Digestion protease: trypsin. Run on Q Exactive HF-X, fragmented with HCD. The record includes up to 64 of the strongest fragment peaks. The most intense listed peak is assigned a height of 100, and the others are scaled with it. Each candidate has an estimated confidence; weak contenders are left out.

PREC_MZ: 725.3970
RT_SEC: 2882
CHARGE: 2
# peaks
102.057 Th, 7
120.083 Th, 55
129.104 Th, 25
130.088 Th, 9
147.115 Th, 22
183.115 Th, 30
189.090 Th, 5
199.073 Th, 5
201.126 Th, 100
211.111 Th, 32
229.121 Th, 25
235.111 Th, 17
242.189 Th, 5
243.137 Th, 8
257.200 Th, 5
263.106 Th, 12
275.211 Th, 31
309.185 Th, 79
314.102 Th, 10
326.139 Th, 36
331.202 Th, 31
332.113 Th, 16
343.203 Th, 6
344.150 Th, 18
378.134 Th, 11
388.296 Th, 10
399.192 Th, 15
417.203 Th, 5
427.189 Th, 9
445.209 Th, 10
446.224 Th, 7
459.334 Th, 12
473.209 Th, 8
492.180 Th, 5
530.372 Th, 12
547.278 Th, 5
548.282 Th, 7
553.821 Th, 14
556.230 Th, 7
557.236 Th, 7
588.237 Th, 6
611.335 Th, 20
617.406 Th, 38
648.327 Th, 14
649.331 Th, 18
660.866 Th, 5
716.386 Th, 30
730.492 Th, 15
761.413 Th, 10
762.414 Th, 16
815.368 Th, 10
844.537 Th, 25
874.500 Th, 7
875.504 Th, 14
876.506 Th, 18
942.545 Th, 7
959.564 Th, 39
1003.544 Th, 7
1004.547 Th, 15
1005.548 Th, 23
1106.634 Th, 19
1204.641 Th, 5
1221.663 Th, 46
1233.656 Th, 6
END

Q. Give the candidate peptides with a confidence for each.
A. EVDFDNLSAAIKK
Reliability: very likely

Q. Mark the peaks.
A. a1+ (102.057) | immonium F (120.083) | y1-H2O+ (129.104) | y1-NH3+ (130.088) | y1+ (147.115) | a2+ (201.126) | b2-H2O+ (211.111) | b2+ (229.121) | internal DF-CO (235.111) | internal IK (242.189) | y2-H2O+ (257.200) | internal DF (263.106) | y2+ (275.211) | b3-H2O+ (326.139) | internal LSAA (343.203) | b3+ (344.150) | internal DFD (378.134) | y3+ (388.296) | y4+ (459.334) | b4-H2O+ (473.209) | internal DFDN (492.180) | y5+ (530.372) | y10++ (553.821) | b5-H2O+ (588.237) | y11++ (611.335) | y6+ (617.406) | y12++ (660.866) | precursor-H2O++ (716.386) | y7+ (730.492) | b7-H2O+ (815.368) | y8+ (844.537) | y9-NH3+ (942.545) | y9+ (959.564) | y10+ (1106.634) | y11-NH3+ (1204.641) | y11+ (1221.663)

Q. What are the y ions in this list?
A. y1, y2, y3, y4, y5, y6, y7, y8, y9, y10, y11 and y12.

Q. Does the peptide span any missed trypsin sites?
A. 1 altogether: after K12.